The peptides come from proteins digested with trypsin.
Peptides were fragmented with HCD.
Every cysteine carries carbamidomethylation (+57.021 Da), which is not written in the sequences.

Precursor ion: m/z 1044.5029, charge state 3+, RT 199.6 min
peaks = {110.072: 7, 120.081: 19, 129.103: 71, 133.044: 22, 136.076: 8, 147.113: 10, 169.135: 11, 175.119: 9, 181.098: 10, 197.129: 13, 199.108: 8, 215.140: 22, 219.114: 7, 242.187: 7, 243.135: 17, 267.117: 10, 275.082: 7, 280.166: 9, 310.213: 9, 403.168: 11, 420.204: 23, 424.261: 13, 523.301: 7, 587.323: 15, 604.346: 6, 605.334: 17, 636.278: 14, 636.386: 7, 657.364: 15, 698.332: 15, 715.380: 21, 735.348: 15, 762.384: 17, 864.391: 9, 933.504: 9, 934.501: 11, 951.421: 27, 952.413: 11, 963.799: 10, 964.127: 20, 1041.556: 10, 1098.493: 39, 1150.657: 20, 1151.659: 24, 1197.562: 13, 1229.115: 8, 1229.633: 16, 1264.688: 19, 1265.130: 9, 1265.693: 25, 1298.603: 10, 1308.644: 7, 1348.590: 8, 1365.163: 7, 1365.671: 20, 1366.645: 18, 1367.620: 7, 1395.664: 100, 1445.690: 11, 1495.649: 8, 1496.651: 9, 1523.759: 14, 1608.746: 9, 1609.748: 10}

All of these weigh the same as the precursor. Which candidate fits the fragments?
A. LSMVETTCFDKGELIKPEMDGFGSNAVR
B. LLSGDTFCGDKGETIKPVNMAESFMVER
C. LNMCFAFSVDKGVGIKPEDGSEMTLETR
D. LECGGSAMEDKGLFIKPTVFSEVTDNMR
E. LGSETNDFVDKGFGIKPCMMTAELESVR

Final answer: D, LECGGSAMEDKGLFIKPTVFSEVTDNMR.

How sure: 99%
Assigned peaks:
* 120.081 = imm. F
* 133.044 = imm. C(cam)
* 175.119 = y_1
* 181.098 = int PT-H2O
* 199.108 = int PT
* 215.140 = a_2
* 242.187 = int IK
* 243.135 = b_2
* 275.082 = int CGG
* 403.168 = b_3
* 420.204 = y_3
* 636.278 = y_5
* 698.332 = y_12^2
* 735.348 = y_6
* 762.384 = y_13^2
* 864.391 = y_7
* 951.421 = y_8
* 963.799 = y_26^3
* 964.127 = y_26^3 isotope
* 1041.556 = y_18^2
* 1098.493 = y_9
* 1197.562 = y_10
* 1229.115 = y_21^2
* 1298.603 = y_11
* 1348.590 = b_13
* 1365.163 = y_25^2
* 1365.671 = y_25^2 isotope
* 1395.664 = y_12
* 1495.649 = b_14
* 1496.651 = b_14 isotope
* 1523.759 = y_13
* 1608.746 = b_15
* 1609.748 = b_15 isotope